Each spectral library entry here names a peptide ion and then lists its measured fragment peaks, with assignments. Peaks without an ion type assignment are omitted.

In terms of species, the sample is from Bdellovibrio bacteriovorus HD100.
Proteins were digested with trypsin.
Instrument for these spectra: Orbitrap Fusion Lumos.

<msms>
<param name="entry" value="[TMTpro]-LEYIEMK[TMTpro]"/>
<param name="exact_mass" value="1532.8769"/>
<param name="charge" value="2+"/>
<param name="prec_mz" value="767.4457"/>
<productMz>305.213 390.302 418.298 451.319 519.346 547.340 582.359 682.409 710.403 795.492 823.488 924.533 952.527 987.546 1083.567 1116.590</productMz>
<h>512 286 694 999 97 847 686 182 916 116 565 107 749 333 224 356</h>
<ion>"whole tag" "a1" "b1" "y1" "a2" "b2" "y2" "a3" "b3" "a4" "b4" "a5" "b5" "y5" "b6" "y6"</ion>
</msms>
Match confidence: high, 99%

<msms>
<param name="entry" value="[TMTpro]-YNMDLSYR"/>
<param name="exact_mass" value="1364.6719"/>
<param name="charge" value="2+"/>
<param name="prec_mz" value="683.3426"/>
<productMz>305.214 321.156 338.181 361.118 408.187 425.213 440.283 468.277 520.286 521.270 538.297 582.321 636.296 653.323 674.336 674.829 713.359 784.363 828.388 881.381 898.412 941.470 1000.510 1010.490 1028.505</productMz>
<h>92 98 59 45 63 83 55 128 56 43 999 154 39 56 41 42 56 56 459 40 94 118 26 58 89</h>
<ion>"whole tag" "y2-NH3" "y2" "int. NMD" "y3-NH3" "y3" "a1" "b1" "y4-H2O" "y4-NH3" "y4" "b2" "y5-NH3" "y5" "p-H2O++" "p-NH3++" "b3" "y6" "b4" "y7-NH3" "y7" "b5" "a6" "b6-H2O" "b6"</ion>
</msms>
Match confidence: high, 99%

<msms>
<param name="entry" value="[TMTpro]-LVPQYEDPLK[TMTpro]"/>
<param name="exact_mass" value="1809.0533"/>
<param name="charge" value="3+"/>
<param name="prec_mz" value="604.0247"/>
<productMz>136.075 211.144 213.088 226.118 265.118 293.112 305.214 331.231 389.181 390.302 408.140 418.298 451.319 489.372 517.366 518.224 564.403 633.249 661.455 714.484 742.477 776.483 905.523 1034.581 1068.585 1149.611</productMz>
<h>231 24 18 166 25 42 51 205 38 85 31 452 570 76 999 23 256 65 473 58 331 103 31 17 30 50</h>
<ion>"imm(Y)" "int. PL" "int. DP" "int. PQ" "int. YE-CO" "int. YE" "whole tag" "y3++" "int. PQY" "a1" "int. YED" "b1" "y1" "a2" "b2" "int. PQYE" "y2" "int. PQYED" "y3" "a4" "b4" "y4" "y5" "b6" "y6" "b7"</ion>
</msms>
Match confidence: high, 99%

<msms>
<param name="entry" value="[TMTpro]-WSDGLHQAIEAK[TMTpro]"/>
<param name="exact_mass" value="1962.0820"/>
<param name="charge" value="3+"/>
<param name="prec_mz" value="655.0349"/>
<productMz>110.071 305.214 451.319 491.295 500.762 522.357 564.791 600.309 651.399 750.374 764.482 835.522 863.456 946.549 963.578 1000.517</productMz>
<h>541 117 414 119 550 438 762 494 529 365 338 298 999 67 141 153</h>
<ion>"imm(H)" "whole tag" "y1" "b1" "b6++" "y2" "b7++" "b8++" "y3" "b4" "y4" "y5" "b5" "y6-NH3" "y6" "b6"</ion>
</msms>
Match confidence: high, 99%